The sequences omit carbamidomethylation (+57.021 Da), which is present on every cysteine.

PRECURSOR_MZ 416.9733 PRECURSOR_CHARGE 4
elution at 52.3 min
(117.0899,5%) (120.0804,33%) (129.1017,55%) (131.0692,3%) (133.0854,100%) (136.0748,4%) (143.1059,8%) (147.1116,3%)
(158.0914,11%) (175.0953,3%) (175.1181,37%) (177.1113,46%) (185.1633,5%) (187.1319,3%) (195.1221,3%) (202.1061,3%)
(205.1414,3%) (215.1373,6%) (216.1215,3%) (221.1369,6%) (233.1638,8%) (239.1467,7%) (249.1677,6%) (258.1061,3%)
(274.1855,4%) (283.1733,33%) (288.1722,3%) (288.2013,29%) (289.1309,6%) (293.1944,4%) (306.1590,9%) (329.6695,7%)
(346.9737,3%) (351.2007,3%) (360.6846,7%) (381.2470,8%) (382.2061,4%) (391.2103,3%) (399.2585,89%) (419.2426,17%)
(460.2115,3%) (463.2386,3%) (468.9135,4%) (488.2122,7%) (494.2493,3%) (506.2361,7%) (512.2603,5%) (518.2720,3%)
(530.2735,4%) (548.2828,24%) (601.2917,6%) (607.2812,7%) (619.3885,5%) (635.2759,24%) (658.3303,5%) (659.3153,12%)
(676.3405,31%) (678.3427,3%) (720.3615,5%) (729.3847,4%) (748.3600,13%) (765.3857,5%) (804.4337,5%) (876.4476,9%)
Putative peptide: IFSRDELKQELMR (99%)
Modifications: none | Precursor error: -4.5 ppm | Cleavages seen: 8 of 12
Fragment annotation:
175.12  y1
306.16  y2
419.24  y3
548.28  y4
676.34  y5
804.43  y6
468.91  y11 3+
748.36  b6
158.09  y1-NH3
289.13  y2-NH3
530.27  y4-H2O
658.33  y5-H2O
659.32  y5-NH3
329.67  y5-H2O 2+
233.16  a2
720.36  a6
391.21  int. FSR
506.24  int. FSRD
120.08  immonium F

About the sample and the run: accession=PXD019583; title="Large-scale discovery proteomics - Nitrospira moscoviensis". organism=Nitrospira moscoviensis. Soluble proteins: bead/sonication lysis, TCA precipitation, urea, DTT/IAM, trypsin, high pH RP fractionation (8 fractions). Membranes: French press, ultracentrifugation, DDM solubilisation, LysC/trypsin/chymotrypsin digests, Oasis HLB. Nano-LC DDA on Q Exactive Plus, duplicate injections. Sample conditions: run type: fraction series; strain: M-1; genome: NZ_CP011801.1; material: cells; medium: NOB mineral salts medium with nitrite; setting: membrane bioreactor, steady state; extract: soluble protein fraction, high pH reversed-phase fractionated; fraction: high pH fraction 6. Digestion protease: trypsin.